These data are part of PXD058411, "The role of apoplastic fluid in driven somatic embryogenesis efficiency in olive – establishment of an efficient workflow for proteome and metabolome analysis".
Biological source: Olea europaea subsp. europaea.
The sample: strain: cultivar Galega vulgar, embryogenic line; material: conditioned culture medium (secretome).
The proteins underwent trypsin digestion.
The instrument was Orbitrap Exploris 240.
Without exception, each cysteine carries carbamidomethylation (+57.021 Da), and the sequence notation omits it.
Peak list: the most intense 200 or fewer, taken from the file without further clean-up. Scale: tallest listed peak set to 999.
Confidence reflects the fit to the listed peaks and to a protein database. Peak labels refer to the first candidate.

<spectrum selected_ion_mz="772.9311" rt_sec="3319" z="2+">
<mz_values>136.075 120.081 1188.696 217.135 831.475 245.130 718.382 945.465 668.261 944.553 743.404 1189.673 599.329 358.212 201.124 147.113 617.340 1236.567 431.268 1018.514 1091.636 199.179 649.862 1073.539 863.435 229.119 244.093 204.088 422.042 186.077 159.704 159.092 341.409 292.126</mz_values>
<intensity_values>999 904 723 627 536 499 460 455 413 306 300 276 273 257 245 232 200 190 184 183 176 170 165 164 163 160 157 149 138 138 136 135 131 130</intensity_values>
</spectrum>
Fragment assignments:
147.113 y1
431.268 y4
617.340 y5
718.382 y6
831.475 y7
944.553 y8
1091.636 y9
1188.696 y10
229.119 b2
649.862 y11-18(2+)
201.124 a2
217.135 int. PF-28
244.093 int. DQ
245.130 int. PF
358.212 int. PFL
120.081 imm. F
159.092 imm. W
Peptide call: LDQPFLLTWNGIK 99%
Modifications: none
Elemental formula: C74H113N17O19
Precursor mass error: +5.0 ppm
Residues the ladder does not order: L1-D2, N10-I12